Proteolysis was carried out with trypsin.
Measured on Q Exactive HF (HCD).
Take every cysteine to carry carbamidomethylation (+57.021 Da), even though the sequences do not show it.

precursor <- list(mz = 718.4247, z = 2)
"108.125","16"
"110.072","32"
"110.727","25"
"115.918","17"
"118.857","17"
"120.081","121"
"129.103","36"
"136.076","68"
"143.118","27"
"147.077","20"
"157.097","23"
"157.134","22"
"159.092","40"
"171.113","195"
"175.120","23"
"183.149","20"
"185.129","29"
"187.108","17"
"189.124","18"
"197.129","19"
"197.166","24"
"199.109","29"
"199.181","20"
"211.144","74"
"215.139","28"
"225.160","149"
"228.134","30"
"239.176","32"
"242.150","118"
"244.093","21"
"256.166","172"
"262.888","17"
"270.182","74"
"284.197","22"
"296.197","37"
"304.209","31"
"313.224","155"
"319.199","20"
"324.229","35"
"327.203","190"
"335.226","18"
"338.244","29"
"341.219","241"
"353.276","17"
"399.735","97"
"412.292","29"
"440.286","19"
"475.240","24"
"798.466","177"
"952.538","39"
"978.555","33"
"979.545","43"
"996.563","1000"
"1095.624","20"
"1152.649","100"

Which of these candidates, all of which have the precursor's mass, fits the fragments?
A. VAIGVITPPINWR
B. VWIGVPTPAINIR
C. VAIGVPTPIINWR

Option C. Matched ions (b and y): 9 for A, 1 for B and 11 for C.

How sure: 99%
Interpreted peaks: 175.120 y1+, 475.240 y3+, 798.466 y6+, 399.735 y6++, 996.563 y8+, 1095.624 y9+, 1152.649 y10+, 171.113 b2+, 284.197 b3+, 341.219 b4+, 440.286 b5+, 978.555 y8-H2O+, 979.545 y8-NH3+, 143.118 a2+, 313.224 a4+, 412.292 a5+, 129.103 int GV-CO, 157.097 int GV, 157.134 int AI-CO, 183.149 int PI-CO, 185.129 int AI, 197.129 int VP, 199.109 int PT, 211.144 int PI, 228.134 int IN, 242.150 int AIG, 270.182 int IGV, 324.229 int PII, 159.092 imm(W)